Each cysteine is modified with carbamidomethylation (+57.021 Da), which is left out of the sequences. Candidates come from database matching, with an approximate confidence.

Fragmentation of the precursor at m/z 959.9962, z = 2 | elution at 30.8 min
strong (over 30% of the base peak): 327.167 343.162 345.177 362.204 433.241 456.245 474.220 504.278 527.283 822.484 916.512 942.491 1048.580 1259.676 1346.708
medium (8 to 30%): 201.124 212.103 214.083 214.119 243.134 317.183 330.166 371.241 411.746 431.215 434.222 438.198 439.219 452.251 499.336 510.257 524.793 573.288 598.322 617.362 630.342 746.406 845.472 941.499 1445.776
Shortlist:
  (carb)-TSLEVSPNPEPPEKPVR - confident
Modifications: carbamylation on the N-terminus
Molecular formula: C83H135N23O29
Precursor error: -0.9 ppm
Source protein: Bridging integrator 2 (BIN2, Q9UBW5)
Precursor neutral mass: 1917.978 Da
Residues the ladder does not order: T1-L3, P7-N8, P9-E10, P11-E13, P15-R17
Annotation: y7 at 822.484 | y11 at 1259.676 | b4 at 474.220 | b3 at 345.177 | y12 at 1346.708 | y9 at 1048.580 | b3-H2O at 327.167 | b2-H2O at 214.083 | y4 at 499.336 | internal SLE at 330.166 | y13 at 1445.776 | internal PN at 212.103 | y9^2+ at 524.793 | y3 at 371.241 | internal LE at 243.134 | a3 at 317.183 | internal PNPE at 438.198 | internal PPEK at 452.251 | b5 at 573.288 | y11^2+ at 630.342 | internal SL at 201.124

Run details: Origin (species): Homo sapiens. Experimental condition: clinical group: histologically normal; time: adult; material: monocytes; extract: basic reversed-phase peptide fractionation; method: basic reversed-phase fractionation, LTQ Orbitrap Elite; fraction: 24. The protease here was trypsin. Precursor fragmentation: HCD.